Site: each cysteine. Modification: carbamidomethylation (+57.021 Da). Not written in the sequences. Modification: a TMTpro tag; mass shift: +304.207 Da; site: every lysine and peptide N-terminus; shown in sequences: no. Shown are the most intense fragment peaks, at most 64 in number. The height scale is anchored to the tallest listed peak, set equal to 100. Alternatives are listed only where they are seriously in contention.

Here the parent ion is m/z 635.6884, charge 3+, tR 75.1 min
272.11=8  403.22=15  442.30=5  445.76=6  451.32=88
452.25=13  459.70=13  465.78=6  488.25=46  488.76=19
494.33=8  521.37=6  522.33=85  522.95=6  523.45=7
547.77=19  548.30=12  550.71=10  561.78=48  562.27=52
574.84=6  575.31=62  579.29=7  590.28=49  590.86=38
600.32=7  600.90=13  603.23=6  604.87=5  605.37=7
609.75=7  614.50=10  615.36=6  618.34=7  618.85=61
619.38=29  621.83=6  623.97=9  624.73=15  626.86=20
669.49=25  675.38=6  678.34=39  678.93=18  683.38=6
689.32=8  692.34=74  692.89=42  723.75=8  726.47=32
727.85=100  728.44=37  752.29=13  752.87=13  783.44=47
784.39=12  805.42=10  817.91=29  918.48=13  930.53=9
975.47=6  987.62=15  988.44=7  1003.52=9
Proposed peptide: HYAEIGFGGFAK [confident]
Modifications: only the fixed ones
Theoretical neutral mass: 1904.0442 Da
Explained intensity: 57%
Backbone bonds with an ion: 10 of 11
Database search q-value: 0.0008
Protein match: Cell envelope-associated transcriptional attenuator LytR-CpsA-Psr (KY5_3213, A0A291Q945)
Protein positions: 285-296
Taxon: Streptomyces formicae
Ion assignments:
| m/z | ion |
|---|---|
| 451.32 | y1 |
| 522.33 | y2 |
| 669.49 | y3 |
| 726.47 | y4 |
| 783.44 | y5 |
| 930.53 | y6 |
| 465.78 | y6++ |
| 987.62 | y7 |
| 494.33 | y7++ |
| 550.71 | y8++ |
| 442.30 | b1 |
| 605.37 | b2 |
| 805.42 | b4 |
| 403.22 | b4++ |
| 918.48 | b5 |
| 459.70 | b5++ |
| 975.47 | b6 |
| 488.25 | b6++ |
| 562.27 | b7++ |
| 590.28 | b8++ |
| 618.85 | b9++ |
| 692.34 | b10++ |
| 727.85 | b11++ |
| 683.38 | b10-H2O++ |
| 452.25 | y1 M+1 |
| 784.39 | y5 M+1 |
| 988.44 | y7 M+1 |

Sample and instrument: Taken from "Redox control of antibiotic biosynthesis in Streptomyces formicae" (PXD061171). The sample was obtained from Streptomyces formicae. Sample conditions: material: whole-cell biomass; medium: SFM agar; time: 5 days growth. Protease: trypsin. Precursors were fragmented using CID; instrument: Orbitrap Eclipse. Fragments were measured at unit resolution, so match them within 0.5 m/z.